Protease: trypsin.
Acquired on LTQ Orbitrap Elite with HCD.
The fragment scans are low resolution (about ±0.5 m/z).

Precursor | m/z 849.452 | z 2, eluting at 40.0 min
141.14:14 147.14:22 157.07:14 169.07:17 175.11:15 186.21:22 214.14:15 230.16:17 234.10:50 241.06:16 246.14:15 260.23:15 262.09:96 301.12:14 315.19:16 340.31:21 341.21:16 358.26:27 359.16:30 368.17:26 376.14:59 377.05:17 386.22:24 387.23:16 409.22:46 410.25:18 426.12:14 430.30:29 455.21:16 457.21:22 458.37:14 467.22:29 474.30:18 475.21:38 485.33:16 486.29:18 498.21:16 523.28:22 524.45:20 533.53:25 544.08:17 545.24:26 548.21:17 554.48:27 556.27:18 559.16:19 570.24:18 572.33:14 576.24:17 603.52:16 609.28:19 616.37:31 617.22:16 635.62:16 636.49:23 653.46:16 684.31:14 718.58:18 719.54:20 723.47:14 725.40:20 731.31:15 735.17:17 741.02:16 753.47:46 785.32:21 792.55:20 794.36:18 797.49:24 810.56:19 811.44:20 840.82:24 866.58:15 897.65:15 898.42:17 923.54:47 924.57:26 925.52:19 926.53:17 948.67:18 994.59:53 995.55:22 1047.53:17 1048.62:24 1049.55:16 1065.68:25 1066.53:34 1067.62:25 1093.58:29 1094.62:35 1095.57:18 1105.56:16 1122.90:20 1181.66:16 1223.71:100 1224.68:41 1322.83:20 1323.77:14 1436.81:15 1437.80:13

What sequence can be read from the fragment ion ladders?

The neutral mass is 1696.889 Da for the 2+ precursor at m/z 849.452.

In the y series, reading runs from the C-terminus and begins at water plus a proton (19.018):
y1 147.14: +128.12 = K/Q
y2 260.23: +113.09 = L/I
y4 430.30: +170.07 = a gap that could be A + V, or G + L/I
y5 545.24: +114.94 = D
y6 616.37: +71.13 = A
y7 753.47: +137.10 = H
y8 866.58: +113.11 = L/I
y9 923.54: +56.96 = G
y10 994.59: +71.05 = A
y12 1223.71: +229.12 = a gap that could be D + N, or K/Q + T
y13 1322.83: +99.12 = V
y14 1436.81: +113.98 = N
MH+ minus the last y ion: 261.09 = a gap that could be F + N, or M(+15.99) + N

The b ladder begins at 1.007 (a proton) and is read from the N-terminus:
b2 262.09: +261.08 = a gap that could be F + N, or M(+15.99) + N
b3 376.14: +114.05 = N
b4 475.21: +99.07 = V
b5 576.24: +101.03 = T

The complement of y 994.59 lies 128.07 from b 576.24: K/Q

These steps get as far as [261.08]NVT(K/Q)AGLHAD[170.07]L(K/Q), leaving the gaps open. L stands for leucine or isoleucine, which have the same mass.

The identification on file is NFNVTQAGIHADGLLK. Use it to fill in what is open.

The gap of 261.08 is NF, calculated 261.111.
The gap of 170.07 is GL, calculated 170.106.
Peptide mass: 1696.890 Da (calculated).

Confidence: 99%
Fragment annotation: 147.14 y1; 260.23 y2; 430.30 y4; 545.24 y5; 616.37 y6; 753.47 y7; 866.58 y8; 923.54 y9; 994.59 y10; 1223.71 y12; 1322.83 y13; 1436.81 y14; 792.55 y15^2; 262.09 b2; 376.14 b3; 475.21 b4; 576.24 b5; 1105.56 y11-NH3; 359.16 b3-NH3; 457.21 b4-H2O; 559.16 b5-NH3; 234.10 a2; 548.21 a5; 377.05 b3 iso1; 617.22 y6 iso1; 924.57 y9 iso1; 995.55 y10 iso1; 1224.68 y12 iso1; 1323.77 y13 iso1; 1437.80 y14 iso1